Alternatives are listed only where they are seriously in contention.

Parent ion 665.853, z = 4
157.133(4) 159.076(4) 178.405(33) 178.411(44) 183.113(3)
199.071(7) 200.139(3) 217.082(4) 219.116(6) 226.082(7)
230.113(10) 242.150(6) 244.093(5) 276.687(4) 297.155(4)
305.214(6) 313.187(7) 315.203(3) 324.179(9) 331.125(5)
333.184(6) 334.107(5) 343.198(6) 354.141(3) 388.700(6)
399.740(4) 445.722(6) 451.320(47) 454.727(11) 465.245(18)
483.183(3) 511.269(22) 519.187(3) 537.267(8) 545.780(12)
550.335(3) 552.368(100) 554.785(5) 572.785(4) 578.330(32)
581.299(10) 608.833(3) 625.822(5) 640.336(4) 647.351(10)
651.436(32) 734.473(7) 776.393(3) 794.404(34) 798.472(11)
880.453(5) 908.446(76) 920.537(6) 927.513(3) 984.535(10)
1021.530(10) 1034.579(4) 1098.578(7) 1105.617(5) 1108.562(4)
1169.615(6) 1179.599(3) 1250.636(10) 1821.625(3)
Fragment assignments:
451.320 y1
552.368 y2
276.687 y2²⁺
651.436 y3
798.472 y4
399.740 y4²⁺
927.513 y5
984.535 y6
1098.578 y7
1169.615 y8
465.245 b1
578.330 b2
794.404 b4
908.446 b5
1021.530 b6
1108.562 b7
1179.599 b8
1250.636 b9
734.473 y4-CH4SO
920.537 y6-CH4SO
1034.579 y7-CH4SO
1105.617 y8-CH4SO
640.336 y9-H2O²⁺
647.351 b3-H2O
776.393 b4-H2O
550.335 a2
880.453 a5
159.076 internal-SA
199.071 internal-SE-H2O
217.082 internal-SE
226.082 internal-EN-H2O
230.113 internal-SAA
242.150 internal-IQ
244.093 internal-EN
313.187 internal-AIQ
331.125 internal-SEN
334.107 internal-GEM[+15.9949]
343.198 internal-ISAA
305.214 whole tag
Sequence: [+304.2071]-C[+57.0215]LSENISAAIQANGEM[+15.9949]VTK[+304.2071] - high
PTMs: a TMTpro tag on the N-terminus, carbamidomethylation on C1, oxidation on M16 and a TMTpro tag on K19 | Formula: C99[13C]14H192N26[15N]4O38S2 | Monoisotopic mass: 2659.3806 Da | From protein: Exportin-1 (XPO1, O14980) | Protein's organism: Homo sapiens | Precursor neutral mass: 2659.383 Da

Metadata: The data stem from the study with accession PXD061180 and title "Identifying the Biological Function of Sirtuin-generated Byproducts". Source organism: Homo sapiens. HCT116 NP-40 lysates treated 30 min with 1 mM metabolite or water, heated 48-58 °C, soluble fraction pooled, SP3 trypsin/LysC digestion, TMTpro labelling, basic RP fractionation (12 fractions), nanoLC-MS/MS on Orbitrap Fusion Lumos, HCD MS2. The sample: strain: HCT116; material: cell lysate; extract: soluble fraction after 48-58 °C heat gradient; multiplexed treatments: water control, O-acetyl-ADP-ribose, ADP-ribose, nicotinamide, NAD, AMP (1 mM each). Protease used: trypsin. Tandem mass spectra were obtained on Orbitrap Fusion Lumos by means of HCD fragmentation.